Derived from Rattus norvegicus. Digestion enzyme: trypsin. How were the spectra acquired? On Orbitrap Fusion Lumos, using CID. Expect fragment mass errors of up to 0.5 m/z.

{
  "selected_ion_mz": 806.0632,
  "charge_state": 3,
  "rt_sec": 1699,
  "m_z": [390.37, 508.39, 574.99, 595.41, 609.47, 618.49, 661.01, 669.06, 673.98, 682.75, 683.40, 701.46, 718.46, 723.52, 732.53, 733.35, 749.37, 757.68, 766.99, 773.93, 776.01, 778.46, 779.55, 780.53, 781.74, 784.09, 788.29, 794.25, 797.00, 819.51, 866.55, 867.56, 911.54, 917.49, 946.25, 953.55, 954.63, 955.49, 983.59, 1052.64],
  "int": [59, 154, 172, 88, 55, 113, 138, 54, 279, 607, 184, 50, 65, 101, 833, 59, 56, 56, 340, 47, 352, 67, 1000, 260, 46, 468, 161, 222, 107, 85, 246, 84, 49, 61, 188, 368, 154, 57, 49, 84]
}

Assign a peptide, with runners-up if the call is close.
[TMTpro]-GHSDSSASDSEVSSPSSGK[TMTpro]
How sure: 99%
Close rivals: -

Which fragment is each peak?
508.39 (y(2)) | 595.41 (y(3)) | 779.55 (y(5)) | 390.37 (y(5)++) | 866.55 (y(6)) | 953.55 (y(7)) | 1052.64 (y(8)) | 701.46 (b(4)) | 788.29 (b(5)) | 574.99 (b(9)++) | 618.49 (b(10)++) | 682.75 (b(11)++) | 732.53 (b(12)++) | 776.01 (b(13)++) | 819.51 (b(14)++) | 911.54 (b(16)++) | 983.59 (b(18)++) | 609.47 (b(10)-H2O++) | 673.98 (b(11)-H2O++) | 723.52 (b(12)-H2O++) | 766.99 (b(13)-H2O++) | 946.25 (b(17)-H2O++) | 780.53 (y(5) isotope) | 867.56 (y(6) isotope) | 954.63 (y(7) isotope)

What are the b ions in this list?
b4, b5, b9, b10, b11, b12, b13, b14, b16 and b18.

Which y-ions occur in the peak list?
y2, y3, y5, y6, y7 and y8.

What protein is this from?
Protein phosphatase 4, regulatory subunit 2 (Ppp4r2, D4A8H5), residues 211 to 229.

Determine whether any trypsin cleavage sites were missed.
No missed sites.